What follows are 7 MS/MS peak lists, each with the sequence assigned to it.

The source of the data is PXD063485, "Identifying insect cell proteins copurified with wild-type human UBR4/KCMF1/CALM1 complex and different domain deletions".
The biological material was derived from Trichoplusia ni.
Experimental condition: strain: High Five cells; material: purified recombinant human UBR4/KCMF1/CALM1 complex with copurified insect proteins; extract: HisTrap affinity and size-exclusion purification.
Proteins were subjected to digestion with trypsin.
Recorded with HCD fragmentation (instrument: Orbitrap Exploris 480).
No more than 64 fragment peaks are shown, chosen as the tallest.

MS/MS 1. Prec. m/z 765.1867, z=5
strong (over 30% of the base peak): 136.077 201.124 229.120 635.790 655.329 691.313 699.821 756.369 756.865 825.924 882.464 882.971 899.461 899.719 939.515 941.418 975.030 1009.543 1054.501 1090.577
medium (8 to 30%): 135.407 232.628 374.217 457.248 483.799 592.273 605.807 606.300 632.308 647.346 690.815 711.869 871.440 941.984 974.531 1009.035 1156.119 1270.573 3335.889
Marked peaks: 136.08 -> immonium Y, 201.12 -> a2, 229.12 -> b2, 374.22 -> y4, 592.27 -> y11^2, 632.31 -> y6, 635.79 -> y12^2, 690.82 -> y13-18^2, 691.31 -> y13-17^2, 699.82 -> y13^2, 756.37 -> y14^2, 756.87 -> y14^2 13C, 825.92 -> b15^2, 882.46 -> b16^2, 882.97 -> b16^2 13C, 941.42 -> y9, 974.53 -> b18^2, 975.03 -> b18^2 13C, 1009.04 -> b19-18^2, 1009.54 -> b19-17^2, 1054.50 -> y10, 1090.58 -> b20-18^2, 1156.12 -> b21^2, 1270.57 -> y12
Best hit: DLLEGRLPC[Carbamidomethyl]STVTHALLASYLLQSELGDHEEGAAR [0.90]
Elemental formula: C164H265N47O56S
Mass error: -2.2 ppm

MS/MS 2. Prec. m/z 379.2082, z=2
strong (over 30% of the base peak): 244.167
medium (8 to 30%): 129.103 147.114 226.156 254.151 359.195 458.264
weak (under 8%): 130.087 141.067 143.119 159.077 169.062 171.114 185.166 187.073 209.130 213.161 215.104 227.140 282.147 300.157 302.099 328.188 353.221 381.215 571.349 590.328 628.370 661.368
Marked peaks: 129.10 -> y1-18, 130.09 -> y1-17, 143.12 -> internal GI-28, 147.11 -> y1, 159.08 -> a2, 169.06 -> b2-18, 171.11 -> internal GI, 185.17 -> internal IV-28, 187.07 -> b2, 213.16 -> internal IV, 215.10 -> internal VD, 226.16 -> y2-18, 227.14 -> y2-17, 244.17 -> y2, 282.15 -> b3-18, 300.16 -> b3, 328.19 -> internal IVD, 359.20 -> y3, 381.22 -> b4-18, 458.26 -> y4, 571.35 -> y5, 628.37 -> y6
Best hit: EGIVDPK [0.99]
Elemental formula: C33H56N8O12
Mass error: +0.1 ppm

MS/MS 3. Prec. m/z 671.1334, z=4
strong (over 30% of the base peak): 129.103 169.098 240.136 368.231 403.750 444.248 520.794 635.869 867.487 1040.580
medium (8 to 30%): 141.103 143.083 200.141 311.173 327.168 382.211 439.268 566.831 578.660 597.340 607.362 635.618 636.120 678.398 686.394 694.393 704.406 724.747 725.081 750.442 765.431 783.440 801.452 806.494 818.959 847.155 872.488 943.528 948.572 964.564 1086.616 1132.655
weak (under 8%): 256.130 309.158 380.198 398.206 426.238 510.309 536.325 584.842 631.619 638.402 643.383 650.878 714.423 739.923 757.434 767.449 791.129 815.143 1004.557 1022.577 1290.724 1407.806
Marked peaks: 129.10 -> y1-18, 141.10 -> internal AP-28, 143.08 -> b2, 169.10 -> internal AP, 200.14 -> internal AK, 240.14 -> b3, 256.13 -> internal PAS, 311.17 -> b4, 327.17 -> internal PASA, 368.23 -> internal PAAK, 382.21 -> b5, 398.21 -> internal PAASA, 426.24 -> y4-18, 439.27 -> internal PAAAK, 444.25 -> y4, 510.31 -> b6, 520.79 -> y11^2, 536.33 -> internal PAAKPA, 578.66 -> y19^3, 584.84 -> y12^2, 607.36 -> b7, 635.62 -> y28^4, 635.87 -> y28^4 13C, 636.12 -> y28^4 13C2, 643.38 -> y6, 678.40 -> b8, 686.39 -> b16^2, 704.41 -> y15^2, 714.42 -> y7, 724.75 -> y24^3, 725.08 -> y24^3 13C, 739.92 -> y16^2, 757.43 -> b18^2, 767.45 -> y25^3, 783.44 -> y17^2, 791.13 -> y26^3, 801.45 -> y8, 818.96 -> y18^2, 847.16 -> y28^3, 867.49 -> y19^2, 872.49 -> y9, 943.53 -> y10, 948.57 -> b11, 1022.58 -> y11-18, 1040.58 -> y11, 1086.62 -> y24^2, 1407.81 -> y15
Best hit: AAPAAKPAAAKPASAPAAKPAASAAKPAEK [0.99]
Elemental formula: C119H201N35O35
Mass error: +0.8 ppm

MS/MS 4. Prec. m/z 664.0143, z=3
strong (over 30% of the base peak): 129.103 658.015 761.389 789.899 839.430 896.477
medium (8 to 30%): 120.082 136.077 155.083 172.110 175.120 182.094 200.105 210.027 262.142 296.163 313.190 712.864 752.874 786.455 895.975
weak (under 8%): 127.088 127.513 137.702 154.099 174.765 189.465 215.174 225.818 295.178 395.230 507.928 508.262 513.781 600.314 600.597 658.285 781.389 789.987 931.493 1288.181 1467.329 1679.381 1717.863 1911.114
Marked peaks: 127.09 -> internal GP-28, 155.08 -> internal GP, 172.11 -> a2, 175.12 -> y1, 182.09 -> b2-18, 200.11 -> b2, 295.18 -> b3-18, 296.16 -> b3-17, 313.19 -> b3, 395.23 -> b4-17, 658.02 -> prec-18^3, 712.86 -> y13^2, 752.87 -> y14-17^2, 761.39 -> y14^2, 781.39 -> y15-17^2, 789.90 -> y15^2, 839.43 -> y16^2, 895.98 -> y17^2, 896.48 -> y17^2 13C, 931.49 -> y18^2
Best hit: QALVGPPESMREHAVAAAR [0.90]
Elemental formula: C84H140N28O26S
Mass error: -0.2 ppm

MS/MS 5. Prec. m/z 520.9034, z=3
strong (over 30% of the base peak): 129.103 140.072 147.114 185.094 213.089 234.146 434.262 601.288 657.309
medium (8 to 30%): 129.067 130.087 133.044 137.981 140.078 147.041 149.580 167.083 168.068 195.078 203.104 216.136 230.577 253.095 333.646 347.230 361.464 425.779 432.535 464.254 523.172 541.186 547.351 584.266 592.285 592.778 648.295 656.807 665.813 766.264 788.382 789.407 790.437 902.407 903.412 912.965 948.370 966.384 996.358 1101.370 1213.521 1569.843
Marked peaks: 129.10 -> y1-18, 130.09 -> y1-17, 133.04 -> immonium C(cam), 147.11 -> y1, 203.10 -> a2, 213.09 -> b2-18, 216.14 -> y2-18, 234.15 -> y2, 347.23 -> y3, 434.26 -> y4, 464.25 -> y8^2, 541.19 -> internal EC[Carbamidomethyl]NH, 547.35 -> y5, 592.29 -> y10-18^2, 592.78 -> y10-17^2, 601.29 -> y10^2, 656.81 -> y11-18^2, 657.31 -> y11-17^2, 665.81 -> y11^2, 790.44 -> y7, 996.36 -> b8-18
Best hit: ETEC[Carbamidomethyl]NHENISLSK [0.99]
Elemental formula: C62H101N19O26S
Mass error: -0.1 ppm

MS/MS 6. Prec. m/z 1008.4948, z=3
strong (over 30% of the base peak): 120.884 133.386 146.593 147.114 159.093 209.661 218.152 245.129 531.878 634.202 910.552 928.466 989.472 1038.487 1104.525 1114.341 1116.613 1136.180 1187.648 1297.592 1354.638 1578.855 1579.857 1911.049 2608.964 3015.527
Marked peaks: 147.11 -> y1, 159.09 -> immonium W, 218.15 -> y2, 245.13 -> internal PF, 1038.49 -> b20-18^2, 1104.53 -> b21^2, 1116.61 -> y10, 1187.65 -> y11, 1297.59 -> b24^2, 1354.64 -> y24-17^2, 1578.86 -> y14, 1579.86 -> y14 13C
Best hit: LGAGPDDAHEIMTHPFFASVNWAELVAK [0.90]
Elemental formula: C138H203N35O40S
Mass error: -0.7 ppm

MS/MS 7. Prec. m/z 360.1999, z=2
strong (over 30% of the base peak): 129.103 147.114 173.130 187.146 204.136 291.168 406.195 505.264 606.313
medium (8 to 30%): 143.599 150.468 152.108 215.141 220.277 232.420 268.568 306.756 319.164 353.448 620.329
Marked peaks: 129.10 -> y1-18, 147.11 -> y1, 187.15 -> a2, 204.14 -> y2, 215.14 -> b2, 291.17 -> y3, 406.20 -> y4, 505.26 -> y5, 606.31 -> y6
Best hit: LTVDSGK [0.99]
Elemental formula: C30H54N8O12
Mass error: -1.2 ppm